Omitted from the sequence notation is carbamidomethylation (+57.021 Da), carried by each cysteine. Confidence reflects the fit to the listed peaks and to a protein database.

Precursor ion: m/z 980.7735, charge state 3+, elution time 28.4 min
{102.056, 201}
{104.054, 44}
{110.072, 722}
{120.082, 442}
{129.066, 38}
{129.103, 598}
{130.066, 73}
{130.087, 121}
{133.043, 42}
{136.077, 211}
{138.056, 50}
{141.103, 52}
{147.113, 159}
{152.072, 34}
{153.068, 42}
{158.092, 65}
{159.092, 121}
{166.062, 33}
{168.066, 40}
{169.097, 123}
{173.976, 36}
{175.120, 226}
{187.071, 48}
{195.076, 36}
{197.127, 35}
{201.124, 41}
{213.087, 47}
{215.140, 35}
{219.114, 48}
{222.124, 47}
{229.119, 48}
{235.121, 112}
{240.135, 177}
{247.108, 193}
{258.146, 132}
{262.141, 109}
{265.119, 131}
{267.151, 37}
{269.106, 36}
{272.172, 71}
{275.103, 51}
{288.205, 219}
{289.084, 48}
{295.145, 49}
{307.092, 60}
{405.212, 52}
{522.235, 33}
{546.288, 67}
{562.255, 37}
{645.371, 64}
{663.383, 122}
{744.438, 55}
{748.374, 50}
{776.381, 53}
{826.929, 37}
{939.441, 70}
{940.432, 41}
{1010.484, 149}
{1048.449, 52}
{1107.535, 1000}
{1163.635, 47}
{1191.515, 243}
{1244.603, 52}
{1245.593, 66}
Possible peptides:
1) KEFGDTGEGWETVEMHPAYTEEELR	0.90
PTMs: none; Matched intensity: 64%; Organism: Homo sapiens; Measured neutral mass: 2939.299 Da; Order not fixed by the main ion series: K1-E2, G4-M15, T20-E21
Fragment matches:
- 175.120: y1
- 288.205: y2
- 546.288: y4
- 776.381: y6
- 939.441: y7
- 1010.484: y8
- 1107.535: y9
- 1244.603: y10
- 258.146: b2
- 405.212: b3
- 158.092: y1-NH3
- 240.135: b2-H2O
- 141.103: int PA-CO
- 169.097: int PA
- 187.071: int GE
- 201.124: int TV
- 229.119: int VE
- 235.121: int HP
- 247.108: int YT-H2O
- 265.119: int YT
- 269.106: int MH
- 562.255: int PAYTE
- 102.056: imm(E)
- 104.054: imm(M)
- 110.072: imm(H)
- 120.082: imm(F)
- 136.077: imm(Y)
- 159.092: imm(W)

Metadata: The sample was taken from Homo sapiens. Cleaved with trypsin. The measurements used Q Exactive as the mass spectrometer and HCD for fragmentation.